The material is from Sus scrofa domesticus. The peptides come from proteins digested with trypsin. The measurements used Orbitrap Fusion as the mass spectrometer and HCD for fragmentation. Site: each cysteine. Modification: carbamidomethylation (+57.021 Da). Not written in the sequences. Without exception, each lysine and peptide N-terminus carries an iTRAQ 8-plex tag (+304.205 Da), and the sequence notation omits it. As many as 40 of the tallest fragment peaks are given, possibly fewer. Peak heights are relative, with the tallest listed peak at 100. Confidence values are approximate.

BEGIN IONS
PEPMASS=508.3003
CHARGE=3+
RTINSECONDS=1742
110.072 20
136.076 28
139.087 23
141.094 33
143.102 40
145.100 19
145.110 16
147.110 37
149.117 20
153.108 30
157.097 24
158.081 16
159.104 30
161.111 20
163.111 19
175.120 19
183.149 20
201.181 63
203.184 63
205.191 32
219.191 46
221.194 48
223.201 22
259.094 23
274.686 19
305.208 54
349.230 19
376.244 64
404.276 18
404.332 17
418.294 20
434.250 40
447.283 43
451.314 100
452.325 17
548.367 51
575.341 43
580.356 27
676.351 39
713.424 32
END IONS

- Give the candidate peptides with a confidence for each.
  AAQASPLEK, probability 98%

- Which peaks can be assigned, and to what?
  451.31  y1
580.36  y2
376.24  b1
447.28  b2
575.34  b3
305.21  cleaved tag

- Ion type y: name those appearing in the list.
  y1 and y2.

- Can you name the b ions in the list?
  b1, b2 and b3.

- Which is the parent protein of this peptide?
  Transaldolase (TALDO1, Q29593), residues 278 to 286; it is shared, with other genes numbering 3.

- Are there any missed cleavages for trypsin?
  No.